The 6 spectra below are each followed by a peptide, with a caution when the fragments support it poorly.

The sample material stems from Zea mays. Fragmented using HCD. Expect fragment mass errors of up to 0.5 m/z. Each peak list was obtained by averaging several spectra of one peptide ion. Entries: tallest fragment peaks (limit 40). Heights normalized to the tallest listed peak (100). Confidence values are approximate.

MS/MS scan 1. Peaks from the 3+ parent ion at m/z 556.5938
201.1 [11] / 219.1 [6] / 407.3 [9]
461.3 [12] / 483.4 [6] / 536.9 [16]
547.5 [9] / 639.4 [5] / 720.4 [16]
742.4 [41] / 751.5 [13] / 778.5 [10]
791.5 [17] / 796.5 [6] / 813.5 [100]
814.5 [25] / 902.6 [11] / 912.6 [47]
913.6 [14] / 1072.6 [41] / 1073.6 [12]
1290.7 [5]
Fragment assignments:
y6: 742.4
y7: 813.5
y7(2+): 407.3
y8: 912.6
y9: 1072.6
y9(2+): 536.9
y11: 1290.7
y4-NH3: 483.4
y7-NH3: 796.5
y7 13C: 814.5
y8 13C: 913.6
y9 13C: 1073.6
Proposed peptides: {"VDYAFC(+57.02)VAELGMHR": "90%"}
Mods: carbamidomethylation on C6
Calculated monoisotopic mass: 1666.7596 Da
Stretches of unproven order: V1-Y3, A4-F5, E9-R14

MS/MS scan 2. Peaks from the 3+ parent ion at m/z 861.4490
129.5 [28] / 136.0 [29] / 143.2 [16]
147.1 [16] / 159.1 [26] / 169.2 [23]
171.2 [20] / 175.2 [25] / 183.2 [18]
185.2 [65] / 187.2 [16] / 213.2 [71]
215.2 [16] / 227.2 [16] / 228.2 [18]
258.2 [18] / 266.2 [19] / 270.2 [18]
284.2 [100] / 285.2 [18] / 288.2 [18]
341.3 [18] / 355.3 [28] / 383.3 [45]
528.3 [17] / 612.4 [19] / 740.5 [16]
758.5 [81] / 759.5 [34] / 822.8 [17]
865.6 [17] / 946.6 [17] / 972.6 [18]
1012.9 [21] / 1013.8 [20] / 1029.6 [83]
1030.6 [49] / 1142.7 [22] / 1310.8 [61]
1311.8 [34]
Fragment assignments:
y1: 147.1
y6: 758.5
y8: 972.6
y9: 1029.6
y10: 1142.7
y12: 1310.8
b2: 213.2
y6-H2O: 740.5
a2: 185.2
a4: 355.3
b3-H2O or y2-H2O: 266.2
y2 or b3: 284.2
y3 or b4: 383.3
immonium Y: 136.0
immonium W: 159.1
y6 13C: 759.5
y9 13C: 1030.6
y12 13C: 1311.8
Proposed peptides: {"VLAVVQETWMDPAIGLTPYDVHK": "90%"}
Mods: none
Calculated monoisotopic mass: 2581.3250 Da
Stretches of unproven order: V1-L2, A3-D11, P12-A13, L16-T17, P18-H22

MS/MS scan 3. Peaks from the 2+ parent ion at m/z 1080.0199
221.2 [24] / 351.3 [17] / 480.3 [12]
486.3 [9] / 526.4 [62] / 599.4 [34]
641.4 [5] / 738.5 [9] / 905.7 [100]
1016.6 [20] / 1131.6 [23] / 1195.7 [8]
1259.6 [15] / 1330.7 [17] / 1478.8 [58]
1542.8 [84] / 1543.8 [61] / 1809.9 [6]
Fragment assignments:
y5: 526.4
y9: 1016.6
y10: 1131.6
y11: 1259.6
y12: 1330.7
y14: 1542.8
y17: 1809.9
y17(2+): 905.7
b5-H2O: 486.3
b6-H2O: 599.4
a2: 221.2
y14 13C: 1543.8
Proposed peptides: {"TFTPGLPDAQDITM(+15.99)EPQGPK": "90%"}
Mods: oxidation on M14
Calculated monoisotopic mass: 2158.0252 Da
Stretches of unproven order: T1-T3, P4-L6, P7-D8, I12-E15, P16-K20

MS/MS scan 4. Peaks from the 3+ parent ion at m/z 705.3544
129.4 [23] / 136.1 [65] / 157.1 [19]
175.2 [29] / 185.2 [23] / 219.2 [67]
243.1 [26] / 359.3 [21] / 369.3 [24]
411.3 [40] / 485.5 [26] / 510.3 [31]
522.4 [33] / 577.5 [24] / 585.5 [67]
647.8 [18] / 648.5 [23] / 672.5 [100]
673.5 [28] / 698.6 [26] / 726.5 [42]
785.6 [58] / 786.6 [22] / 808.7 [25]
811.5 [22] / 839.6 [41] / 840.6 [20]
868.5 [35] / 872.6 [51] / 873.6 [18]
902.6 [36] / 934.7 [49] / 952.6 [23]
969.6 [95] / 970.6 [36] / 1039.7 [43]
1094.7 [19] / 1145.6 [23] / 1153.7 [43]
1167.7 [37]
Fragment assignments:
y1: 175.2
y3: 359.3
y5: 585.5
y6: 672.5
y7: 785.6
y8: 872.6
y9: 969.6
y9(2+): 485.5
b3: 411.3
b4: 510.3
b6: 698.6
b7: 811.5
b8: 868.5
b10: 1145.6
y9-NH3: 952.6
immonium Y: 136.1
y6 13C: 673.5
y7 13C: 786.6
y8 13C: 873.6
Proposed peptides: {"SWHVMGLGYNPSISPEAIR": "99%"}
Mods: none
Calculated monoisotopic mass: 2113.0415 Da
Stretches of unproven order: S1-H3, M5-G6, Y9-N10, P15-E16, A17-I18

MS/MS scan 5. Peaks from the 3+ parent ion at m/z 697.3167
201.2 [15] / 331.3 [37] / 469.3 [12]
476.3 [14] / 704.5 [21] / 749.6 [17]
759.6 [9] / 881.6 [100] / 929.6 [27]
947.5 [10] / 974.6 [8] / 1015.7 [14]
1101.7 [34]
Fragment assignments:
y3: 331.3
y10: 1101.7
y16(2+): 881.6
Proposed peptides: {"SQLGDENMNSEHNGFVGVR": "60%"}

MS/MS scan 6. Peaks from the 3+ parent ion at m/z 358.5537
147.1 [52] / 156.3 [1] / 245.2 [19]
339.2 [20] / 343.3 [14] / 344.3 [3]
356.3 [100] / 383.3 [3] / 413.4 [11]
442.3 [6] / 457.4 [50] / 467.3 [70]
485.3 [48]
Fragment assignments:
y1: 147.1
y3: 343.3
b5: 485.3
Proposed peptides: {"RGGITVFVPK": "90%"}
Mods: none
Calculated monoisotopic mass: 1072.6393 Da
Stretches of unproven order: R1-T5, V6-F7, V8-P9